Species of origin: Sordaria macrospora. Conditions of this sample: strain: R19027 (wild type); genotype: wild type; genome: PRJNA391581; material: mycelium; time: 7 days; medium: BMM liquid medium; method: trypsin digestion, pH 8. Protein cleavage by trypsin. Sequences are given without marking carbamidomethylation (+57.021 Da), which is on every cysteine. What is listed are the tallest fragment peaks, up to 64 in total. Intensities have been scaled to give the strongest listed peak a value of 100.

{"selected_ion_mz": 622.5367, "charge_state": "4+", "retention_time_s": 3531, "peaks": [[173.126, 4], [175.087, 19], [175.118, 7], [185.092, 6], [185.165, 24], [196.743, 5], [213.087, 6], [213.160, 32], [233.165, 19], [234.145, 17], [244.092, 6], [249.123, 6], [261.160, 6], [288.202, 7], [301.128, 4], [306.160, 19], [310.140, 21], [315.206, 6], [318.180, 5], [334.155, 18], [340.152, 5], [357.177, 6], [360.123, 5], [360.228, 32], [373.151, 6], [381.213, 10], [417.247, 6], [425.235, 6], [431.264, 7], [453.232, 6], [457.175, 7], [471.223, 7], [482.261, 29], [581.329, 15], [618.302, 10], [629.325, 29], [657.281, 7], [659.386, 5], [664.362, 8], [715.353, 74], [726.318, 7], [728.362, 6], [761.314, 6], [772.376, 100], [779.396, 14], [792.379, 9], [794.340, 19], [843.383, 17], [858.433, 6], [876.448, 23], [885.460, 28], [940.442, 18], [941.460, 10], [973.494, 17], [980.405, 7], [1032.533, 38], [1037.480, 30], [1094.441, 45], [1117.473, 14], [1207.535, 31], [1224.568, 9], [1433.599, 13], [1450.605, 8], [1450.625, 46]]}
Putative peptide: FWAHDHWNLQDPPDM(ox)VTFSK, 99%
Modifications: oxidation on M15
Elemental formula: C115H155N29O32S
Calculated mass: 2486.1114 Da
Precursor mass error: +2.5 ppm
Intensity explained: 43%
Bonds covered: 14 of 19
From protein: 4-aminobutyrate aminotransferase (SMACR_01953, A0A8S8ZN27)
Protein's organism: Sordaria macrospora
Observed mass: 2486.118 Da
Ion assignments: y2 at 234.145; y3 at 381.213; y4 at 482.261; y5 at 581.329; y6 at 728.362; y7 at 843.383; y8 at 940.442; y9 at 1037.480; b2 at 334.155; b5 at 657.281; b6 at 794.340; b7 at 980.405; b8 at 1094.441; b9 at 1207.535; b11 at 1450.625; y6-CH4SO at 664.362; y7-CH4SO at 779.396; y8-CH4SO at 876.448; y9-CH4SO at 973.494; b11-NH3 at 1433.599; a2 at 306.160; int DPP at 310.140; int LQD at 357.177; int PDM(ox) at 360.123; int PPDM(ox) at 457.175
Probably mixed in: IVFIGPPGSAMR (2+), giving y1 at 175.118; b2 at 213.160; b3 at 360.228; y6 at 618.302; y7 at 715.353; y8 at 772.376; y9 at 885.460; y10 at 1032.533